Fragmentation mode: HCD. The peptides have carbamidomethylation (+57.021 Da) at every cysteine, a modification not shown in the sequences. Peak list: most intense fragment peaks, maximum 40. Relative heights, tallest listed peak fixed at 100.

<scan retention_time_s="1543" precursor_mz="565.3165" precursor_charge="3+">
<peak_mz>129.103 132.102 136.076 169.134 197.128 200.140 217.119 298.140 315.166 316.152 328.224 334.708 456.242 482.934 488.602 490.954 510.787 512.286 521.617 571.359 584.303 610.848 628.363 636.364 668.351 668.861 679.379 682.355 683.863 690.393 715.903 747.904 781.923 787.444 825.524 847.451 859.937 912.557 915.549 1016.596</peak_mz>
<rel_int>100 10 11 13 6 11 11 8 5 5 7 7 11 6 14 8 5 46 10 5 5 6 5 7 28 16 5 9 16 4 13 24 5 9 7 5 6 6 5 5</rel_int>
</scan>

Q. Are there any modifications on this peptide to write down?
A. Yes, oxidation on M12.

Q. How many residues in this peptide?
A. It contains 15 residues.

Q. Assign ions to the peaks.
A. {"132.102": "y1", "328.224": "y3", "915.549": "y8", "1016.596": "y9", "690.393": "y12++", "747.904": "y13++", "200.140": "b2", "315.166": "b3", "683.863": "b12++", "781.923": "b14++", "715.903": "y13-CH4SO++", "298.140": "b3-NH3", "316.152": "internal DTV", "136.076": "imm(Y)"}

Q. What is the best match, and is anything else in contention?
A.
* AKDTVYTKGRVM[Oxidation]PVL, secure, 99%

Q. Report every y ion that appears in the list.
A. y1, y3, y8, y9, y12 and y13.

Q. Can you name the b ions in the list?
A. b2, b3, b12 and b14.

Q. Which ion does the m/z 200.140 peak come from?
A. The peak at m/z 200.140 belongs to b2, i.e. the first 2 residues (AK), charge 1+.

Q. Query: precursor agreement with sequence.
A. The m/z calculates to 565.3150, so the error is +2.6 ppm.